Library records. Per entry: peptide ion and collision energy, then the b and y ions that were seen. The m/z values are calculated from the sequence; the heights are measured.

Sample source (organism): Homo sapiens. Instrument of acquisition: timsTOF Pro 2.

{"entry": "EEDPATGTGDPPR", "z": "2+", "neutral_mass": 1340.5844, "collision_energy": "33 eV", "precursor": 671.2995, "peakList": [[272.17,50,"y2"],[369.22,57,"y3"],[374.12,71,"b3"],[541.27,100,"y5"],[542.21,57,"b5"],[642.32,73,"y6"],[643.26,52,"b6"],[699.34,25,"y7"],[700.28,61,"b7"],[800.39,32,"y8"],[801.33,65,"b8"],[871.43,30,"y9"],[968.48,12,"y10"],[973.37,60,"b10"],[1083.51,43,"y11"]]}

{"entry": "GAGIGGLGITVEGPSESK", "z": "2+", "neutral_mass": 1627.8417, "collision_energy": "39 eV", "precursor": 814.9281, "peakList": [[234.14,71,"y2"],[299.17,43,"b4"],[356.19,38,"b5"],[363.19,27,"y3"],[413.21,28,"b6"],[450.22,44,"y4"],[526.30,47,"b7"],[547.27,31,"y5"],[583.32,87,"b8"],[604.29,80,"y6"],[696.40,31,"b9"],[733.34,41,"y7"],[797.45,31,"b10"],[832.40,37,"y8"],[896.52,9,"b11"],[933.45,40,"y9"],[1025.56,24,"b12"],[1046.54,15,"y10"],[1082.58,25,"b13"],[1103.56,31,"y11"],[1216.64,31,"y12"],[1273.66,12,"y13"],[1330.68,100,"y14"],[1500.79,30,"y16"]]}

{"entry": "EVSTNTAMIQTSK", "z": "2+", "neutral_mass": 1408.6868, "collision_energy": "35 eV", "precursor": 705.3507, "peakList": [[229.12,48,"b2"],[316.15,49,"b3"],[335.19,60,"y3"],[463.25,18,"y4"],[576.34,46,"y5"],[632.29,47,"b6"],[703.33,62,"b7"],[707.38,92,"y6"],[778.41,100,"y7"],[879.46,52,"y8"],[993.50,28,"y9"],[1075.51,54,"b10"],[1094.55,37,"y10"],[1176.56,27,"b11"],[1181.58,49,"y11"],[1280.65,61,"y12"]]}